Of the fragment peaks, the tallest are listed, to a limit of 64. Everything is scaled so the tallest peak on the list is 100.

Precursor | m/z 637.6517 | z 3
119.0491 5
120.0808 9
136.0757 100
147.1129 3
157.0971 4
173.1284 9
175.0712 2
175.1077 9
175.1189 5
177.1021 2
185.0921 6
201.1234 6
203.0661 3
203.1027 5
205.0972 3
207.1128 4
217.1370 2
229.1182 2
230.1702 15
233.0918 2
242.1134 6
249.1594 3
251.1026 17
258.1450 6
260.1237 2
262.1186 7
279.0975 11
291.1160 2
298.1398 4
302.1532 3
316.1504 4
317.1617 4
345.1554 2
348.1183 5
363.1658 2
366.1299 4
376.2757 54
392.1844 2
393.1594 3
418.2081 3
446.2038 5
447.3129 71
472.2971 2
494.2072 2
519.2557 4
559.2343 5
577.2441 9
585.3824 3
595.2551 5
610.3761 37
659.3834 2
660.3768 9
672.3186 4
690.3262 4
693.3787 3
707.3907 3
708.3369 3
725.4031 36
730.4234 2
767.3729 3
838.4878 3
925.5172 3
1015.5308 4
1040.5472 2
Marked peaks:
immonium F 120.0808
immonium Y 136.0757
int. SL-CO 173.1284
int. DS-CO 175.0712
a2 175.1077
int. GF-CO 177.1021
b2-H2O 185.0921
int. SL 201.1234
int. DS 203.0661
b2 203.1027
int. GF 205.0972
int. LD 229.1182
tag ion 230.1702
b3-H2O 242.1134
int. YD-CO 251.1026
b3 260.1237
int. GFG 262.1186
int. YD 279.0975
int. DSL-H2O 298.1398
int. GMI 302.1532
int. DSL 316.1504
int. YDS-H2O 348.1183
int. TGFG 363.1658
int. YDS 366.1299
y1 376.2757
int. IYD 392.1844
int. GFGM 393.1594
b5-H2O 446.2038
y2 447.3129
b6-H2O 577.2441
b6 595.2551
y3 610.3761
b7-H2O 690.3262
y4-H2O 707.3907
b7 708.3369
y4 725.4031
y5 838.4878
y6 925.5172
y7 1040.5472
Shortlist: {"TTGFGMIYDSLDYAK(tmt)": 0.99}
Theoretical neutral mass: 1909.9335 Da; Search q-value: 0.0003; Source protein: Small ribosomal subunit protein eS24 (RPS24, P62847); Measured neutral mass: 1909.933 Da

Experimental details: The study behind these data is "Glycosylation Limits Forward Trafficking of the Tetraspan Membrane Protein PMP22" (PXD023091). Sample from Homo sapiens. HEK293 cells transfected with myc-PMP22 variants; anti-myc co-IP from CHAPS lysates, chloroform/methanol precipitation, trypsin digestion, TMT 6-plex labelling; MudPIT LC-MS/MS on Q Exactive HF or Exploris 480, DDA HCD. The sample: strain: HEK293; material: cell lysate; treatment: anti-myc co-immunoprecipitation (PMP22 bait); extract: anti-myc immunoprecipitate; method: TMT 6-plex, MudPIT LC-MS/MS. enzyme=trypsin. Fragmentation | HCD.